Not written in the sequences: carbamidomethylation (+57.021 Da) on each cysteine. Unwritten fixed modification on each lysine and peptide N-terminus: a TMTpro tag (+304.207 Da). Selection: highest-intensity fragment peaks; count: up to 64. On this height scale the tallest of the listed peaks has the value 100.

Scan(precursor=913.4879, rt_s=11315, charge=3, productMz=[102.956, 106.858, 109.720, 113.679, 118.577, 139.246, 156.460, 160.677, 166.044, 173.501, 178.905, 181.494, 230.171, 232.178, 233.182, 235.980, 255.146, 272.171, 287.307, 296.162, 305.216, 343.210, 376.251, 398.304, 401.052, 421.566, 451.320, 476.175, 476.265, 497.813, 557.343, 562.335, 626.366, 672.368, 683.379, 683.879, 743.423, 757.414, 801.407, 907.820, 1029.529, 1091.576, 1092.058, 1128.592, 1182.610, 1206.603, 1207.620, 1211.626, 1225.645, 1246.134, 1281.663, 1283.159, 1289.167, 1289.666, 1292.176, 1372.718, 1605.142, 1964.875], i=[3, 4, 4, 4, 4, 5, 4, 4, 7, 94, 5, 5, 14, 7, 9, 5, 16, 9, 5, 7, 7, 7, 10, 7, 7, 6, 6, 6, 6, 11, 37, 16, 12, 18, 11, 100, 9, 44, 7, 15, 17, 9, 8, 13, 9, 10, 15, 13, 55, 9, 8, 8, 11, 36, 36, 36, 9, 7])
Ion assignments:
ion	m/z
y2-NH3	255.15
y2	272.17
cleaved tag	305.22
y3	343.21
b1	376.25
b4^2	497.81
y5	557.34
b5^2	562.34
b6^2	626.37
y6	672.37
b7^2	683.88
b8^2	757.41
y7	801.41
p-NH3^3	907.82
y9	1029.53
y10	1128.59
y11	1225.65
y12	1372.72
Matches:
  AKGEEQDFPVDLEDTIAPR: very strong, 99%
Molecular formula: C108[13C]14H194N26[15N]4O40
Error: -0.0 ppm
Explained intensity: 50%
Bond coverage: 13 of 18
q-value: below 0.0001
Protein: DNA topoisomerase 2-alpha (Top2a, Q01320)
Position in protein: 1487-1505
Stretches of unproven order: K2-E4, D11-L12, T15-I16, P18-R19

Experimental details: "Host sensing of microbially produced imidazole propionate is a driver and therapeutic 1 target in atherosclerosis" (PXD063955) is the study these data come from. Sampled organism(s): Mus musculus. The protein sample was treated with trypsin for digestion. Measured on Orbitrap Fusion (HCD).